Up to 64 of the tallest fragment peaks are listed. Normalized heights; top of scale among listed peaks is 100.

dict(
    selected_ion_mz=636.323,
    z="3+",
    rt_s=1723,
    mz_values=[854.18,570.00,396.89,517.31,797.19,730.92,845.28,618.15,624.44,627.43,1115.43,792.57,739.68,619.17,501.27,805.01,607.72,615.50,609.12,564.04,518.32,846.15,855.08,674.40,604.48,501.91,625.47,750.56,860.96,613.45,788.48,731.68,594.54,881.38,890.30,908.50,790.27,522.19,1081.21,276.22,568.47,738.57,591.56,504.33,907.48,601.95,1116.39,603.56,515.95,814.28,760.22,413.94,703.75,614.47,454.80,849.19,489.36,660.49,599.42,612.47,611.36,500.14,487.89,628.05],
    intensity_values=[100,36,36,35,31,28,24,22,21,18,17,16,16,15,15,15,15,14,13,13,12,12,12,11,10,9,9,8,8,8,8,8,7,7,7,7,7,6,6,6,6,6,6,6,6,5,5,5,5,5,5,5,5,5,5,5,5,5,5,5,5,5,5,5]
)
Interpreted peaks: 517.31 y4, 792.57 y6 +FK, 396.89 y6²⁺, 907.48 y7 +D, 611.36 y9²⁺ +QW, 739.68 y11²⁺ +QK, 797.19 y12²⁺ +D, 854.18 y13²⁺ +N, 570.00 y13³⁺, 607.72 y14³⁺ +L, 814.28 b7, 1115.43 b9 +WD, 627.43 y5-H2O, 518.32 y4 M+1, 1116.39 b9 M+1
Candidates, best first:
- SLNDQKQWDFKPC[Carbamidomethyl]LK: 0.99
Molecular formula: C85H131N23O25S
Calculated mass: 1905.9407 Da
Share of listed intensity explained: 45%
Bonds covered: 9 of 14
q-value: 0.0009
Species: Trypanosoma brucei
Measured neutral mass: 1905.947 Da
Order not fixed by the main ion series: Q5-K6, F10-K11, P12-K15

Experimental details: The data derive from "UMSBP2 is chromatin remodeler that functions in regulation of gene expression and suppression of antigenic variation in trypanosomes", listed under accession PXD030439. Sample from Trypanosoma brucei. The sample: material: cell lysate; treatment: affinity pull-down with TbUMSBP2 bait; extract: high-salt eluate, SDS-PAGE gel band, tryptic digest. Protease: trypsin. Tandem mass spectra were obtained on LTQ Orbitrap by means of CID fragmentation. Fragment masses are of low resolution, good to about 0.5 m/z.